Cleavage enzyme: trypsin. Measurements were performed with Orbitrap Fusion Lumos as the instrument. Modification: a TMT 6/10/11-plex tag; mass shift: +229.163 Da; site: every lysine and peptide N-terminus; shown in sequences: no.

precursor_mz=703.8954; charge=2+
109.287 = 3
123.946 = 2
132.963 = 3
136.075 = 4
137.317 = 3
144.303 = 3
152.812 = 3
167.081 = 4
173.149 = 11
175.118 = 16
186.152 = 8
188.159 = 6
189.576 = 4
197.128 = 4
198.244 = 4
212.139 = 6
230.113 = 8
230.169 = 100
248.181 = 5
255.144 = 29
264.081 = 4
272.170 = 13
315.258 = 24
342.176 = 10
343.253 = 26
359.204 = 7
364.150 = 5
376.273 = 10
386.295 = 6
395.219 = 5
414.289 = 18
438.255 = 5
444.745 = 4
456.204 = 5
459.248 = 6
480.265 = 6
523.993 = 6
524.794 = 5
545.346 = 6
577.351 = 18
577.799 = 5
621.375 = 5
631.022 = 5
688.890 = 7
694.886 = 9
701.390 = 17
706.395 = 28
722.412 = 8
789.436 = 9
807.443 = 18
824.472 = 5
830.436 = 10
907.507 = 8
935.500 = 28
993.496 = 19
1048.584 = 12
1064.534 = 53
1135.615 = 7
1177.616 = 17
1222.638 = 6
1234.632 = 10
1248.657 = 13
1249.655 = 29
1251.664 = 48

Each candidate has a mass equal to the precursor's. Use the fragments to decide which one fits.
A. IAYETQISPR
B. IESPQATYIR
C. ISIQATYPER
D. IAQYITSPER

Answer: A

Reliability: 99%
Fragment annotation: 136.075 = immonium Y, 175.118 = y(1), 230.113 = int TQ, 230.169 = cleaved tag, 255.144 = y(2)-NH3, 272.170 = y(2), 315.258 = a(1), 342.176 = y(3)-NH3, 343.253 = b(1), 359.204 = y(3), 364.150 = int AYE, 386.295 = a(2), 414.289 = b(2), 577.351 = b(3), 694.886 = precursor-H2O++, 701.390 = y(6), 706.395 = b(4), 789.436 = b(5)-H2O, 807.443 = b(5), 830.436 = y(7), 907.507 = a(6), 935.500 = b(6), 993.496 = y(8), 1048.584 = b(7), 1064.534 = y(9), 1135.615 = b(8)